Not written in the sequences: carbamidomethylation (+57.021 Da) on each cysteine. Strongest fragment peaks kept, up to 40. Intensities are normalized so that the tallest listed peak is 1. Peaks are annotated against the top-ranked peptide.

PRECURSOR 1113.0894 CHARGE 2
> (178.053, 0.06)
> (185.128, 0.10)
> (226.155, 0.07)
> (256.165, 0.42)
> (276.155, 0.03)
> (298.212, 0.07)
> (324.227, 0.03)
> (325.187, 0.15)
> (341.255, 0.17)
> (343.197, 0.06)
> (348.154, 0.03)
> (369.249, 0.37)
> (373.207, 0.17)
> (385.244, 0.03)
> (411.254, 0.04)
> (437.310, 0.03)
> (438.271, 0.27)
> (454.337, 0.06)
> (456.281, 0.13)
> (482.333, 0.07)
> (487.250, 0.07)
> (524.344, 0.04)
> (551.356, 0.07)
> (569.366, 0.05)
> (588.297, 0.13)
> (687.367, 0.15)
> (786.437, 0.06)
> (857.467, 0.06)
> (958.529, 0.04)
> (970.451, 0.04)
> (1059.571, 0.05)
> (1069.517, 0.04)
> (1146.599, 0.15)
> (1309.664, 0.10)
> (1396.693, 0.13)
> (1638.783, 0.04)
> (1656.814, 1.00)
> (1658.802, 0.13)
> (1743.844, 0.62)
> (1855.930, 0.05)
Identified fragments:
* 276.155 = y2 +KE
* 373.207 = y3 +P
* 487.250 = y4 +N
* 588.297 = y5 +T
* 687.367 = y6 +V
* 786.437 = y7 +V
* 857.467 = y8 +A
* 958.529 = y9 +T
* 1059.571 = y10 +T
* 1146.599 = y11 +S
* 1309.664 = y12 +Y
* 1396.693 = y13 +S
* 1656.814 = y15 +PY
* 1743.844 = y16 +S
* 185.128 = b2 +IA
* 256.165 = b3 +A
* 369.249 = b4 +L
* 482.333 = b5 +L
* 569.366 = b6 +S
* 551.356 = b6-H2O
* 341.255 = a4
* 454.337 = a5
* 226.155 = internal PK
* 298.212 = internal ALL
* 348.154 = internal SPY
* 385.244 = internal ALLS
Candidate: IAALLSPYSYSTTAVVTNPKE
Match confidence: firm, 99%
Modified residues: none
Chemical formula: C101H161N23O33
Monoisotopic mass: 2224.1627 Da
Share of listed intensity explained: 80%
Cleavages seen: 17 of 20
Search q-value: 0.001
Protein's organism: Homo sapiens

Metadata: The sample derives from Homo sapiens. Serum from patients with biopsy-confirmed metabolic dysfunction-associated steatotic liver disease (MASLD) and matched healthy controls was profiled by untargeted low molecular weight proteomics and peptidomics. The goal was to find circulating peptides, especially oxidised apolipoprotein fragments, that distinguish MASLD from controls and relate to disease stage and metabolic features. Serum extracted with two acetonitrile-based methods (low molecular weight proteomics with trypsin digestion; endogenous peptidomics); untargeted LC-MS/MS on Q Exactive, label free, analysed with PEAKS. Conditions of this sample: material: serum. Digestion protocol: none (no protease). Measured on Q Exactive.